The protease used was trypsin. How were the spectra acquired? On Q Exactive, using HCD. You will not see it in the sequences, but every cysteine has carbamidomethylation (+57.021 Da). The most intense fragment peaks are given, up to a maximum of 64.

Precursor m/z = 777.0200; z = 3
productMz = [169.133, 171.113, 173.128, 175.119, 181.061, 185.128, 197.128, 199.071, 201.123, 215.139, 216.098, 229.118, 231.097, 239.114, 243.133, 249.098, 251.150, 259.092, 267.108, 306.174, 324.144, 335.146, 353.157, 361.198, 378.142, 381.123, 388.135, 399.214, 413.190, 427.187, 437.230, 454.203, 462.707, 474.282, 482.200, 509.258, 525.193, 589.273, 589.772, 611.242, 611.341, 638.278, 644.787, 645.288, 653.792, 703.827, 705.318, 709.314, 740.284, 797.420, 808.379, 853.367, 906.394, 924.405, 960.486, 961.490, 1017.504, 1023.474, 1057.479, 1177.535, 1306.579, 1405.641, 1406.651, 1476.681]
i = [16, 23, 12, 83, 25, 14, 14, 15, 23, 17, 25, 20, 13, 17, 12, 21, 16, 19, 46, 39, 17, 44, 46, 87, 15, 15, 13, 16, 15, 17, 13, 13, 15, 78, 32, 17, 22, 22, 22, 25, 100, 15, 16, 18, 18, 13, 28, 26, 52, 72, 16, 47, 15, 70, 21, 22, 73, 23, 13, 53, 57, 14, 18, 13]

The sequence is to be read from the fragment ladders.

The precursor sits at m/z 777.0200 with charge 3+, so the neutral mass is 2328.038 Da.

y ladder, read from the C-terminal end, beginning with water plus a proton (19.018):
y1 175.119: +156.101 = R
y2 361.198: +186.079 = W
y3 474.282: +113.084 = L/I
y4 611.341: +137.059 = H
y5 797.420: +186.079 = W
y6 960.486: +163.066 = Y
y7 1017.504: +57.018 = G
y8 1177.535: +160.031 = C(+57.02)
y9 1306.579: +129.044 = E
y10 1405.641: +99.062 = V
y11 1476.681: +71.040 = A
Step from the final y ion to the whole peptide (MH+): 852.36 = a stretch that the mass alone does not identify

b ions read from the N-terminal end; the starting point is a proton (1.007):
b2 216.098: +215.091 = maybe N + T, or Q + S; order not shown
b3 353.157: +137.059 = H
b4 482.200: +129.043 = E
b5 611.242: +129.042 = E
b6 740.284: +129.042 = E
b7 853.367: +113.083 = L/I
b8 924.405: +71.038 = A
b9 1023.474: +99.069 = V

Combined: <215.091>HEEELAVECGYWHLWR. These steps give only the mass of each gap. L stands for leucine or isoleucine, which have the same mass.

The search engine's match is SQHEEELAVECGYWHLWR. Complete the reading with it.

- SQ: calculated 215.091, observed 215.091
Its calculated mass is 2328.038 Da, and the precursor gives 2328.038.

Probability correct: 99%
Fragment matches: y1 175.119; y2 361.198; y3 474.282; y4 611.341; y4(2+) 306.174; y5 797.420; y5(2+) 399.214; y6 960.486; y7 1017.504; y7(2+) 509.258; y8 1177.535; y8(2+) 589.273; y9 1306.579; y9(2+) 653.792; y10 1405.641; y11 1476.681; y16(2+) 1057.479; y16(3+) 705.318; b2 216.098; b3 353.157; b4 482.200; b5 611.242; b6 740.284; b7 853.367; b7(2+) 427.187; b8 924.405; b8(2+) 462.707; b9 1023.474; y9-H2O(2+) 644.787; b2-NH3 199.071; b3-H2O 335.146; b8-H2O 906.394; a4 454.203; internal AV 171.113; internal LA 185.128; internal VE-CO 201.123; internal EL-CO 215.139; internal VE 229.118; internal EE-CO 231.097; internal HE-CO 239.114; internal EL 243.133; internal HE-H2O 249.098; internal HL 251.150; internal EE 259.092; internal HE 267.108; internal WH 324.144; internal CGY 381.123; internal EEE 388.135; internal WHL 437.230; internal HEEE 525.193; y8(2+) M+1 589.772; y9-H2O(2+) M+1 645.288; y6 M+1 961.490; y10 M+1 1406.651